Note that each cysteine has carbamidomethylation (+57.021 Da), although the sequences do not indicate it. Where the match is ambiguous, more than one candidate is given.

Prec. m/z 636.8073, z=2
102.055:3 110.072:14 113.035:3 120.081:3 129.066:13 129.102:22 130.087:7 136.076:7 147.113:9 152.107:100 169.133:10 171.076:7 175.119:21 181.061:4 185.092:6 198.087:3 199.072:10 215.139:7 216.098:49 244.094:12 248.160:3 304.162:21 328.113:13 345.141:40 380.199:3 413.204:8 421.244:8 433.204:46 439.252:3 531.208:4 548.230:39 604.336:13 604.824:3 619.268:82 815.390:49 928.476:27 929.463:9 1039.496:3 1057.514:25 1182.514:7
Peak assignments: 175.119 y1+ +R | 304.162 y2+ +E | 433.204 y3+ +E | 548.230 y4+ +D | 619.268 y5+ +A | 815.390 y6+ +K[+68.0262] | 928.476 y7+ +L | 1057.514 y8+ +E | 216.098 b2+ +TN | 345.141 b3+ +E | 531.208 y4-NH3+ | 198.087 b2-H2O+ | 199.072 b2-NH3+ | 328.113 b3-NH3+ | 244.094 int NE | 421.244 int ELK[+68.0262]-H2O | 439.252 int ELK[+68.0262] | 102.055 Imm-E
Proposed peptides:
1) TNELK[+68.0262]ADEER	secure, 99%
Chemical formula: C52H85N15O22
Theoretical neutral mass: 1271.5994 Da
Precursor mass error: +0.5 ppm
Bond coverage: 8 of 9
Taxon: Escherichia coli
Measured neutral mass: 1271.600 Da

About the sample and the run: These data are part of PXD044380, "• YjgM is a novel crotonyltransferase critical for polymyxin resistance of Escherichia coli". Taxonomy: Escherichia coli. Sample conditions: material: whole-cell protein; genotype: wild type; extract: crotonyl-lysine peptide enrichment. The protein sample was treated with trypsin for digestion. The peptide ions were fragmented by HCD; the mass spectrometer was Q Exactive.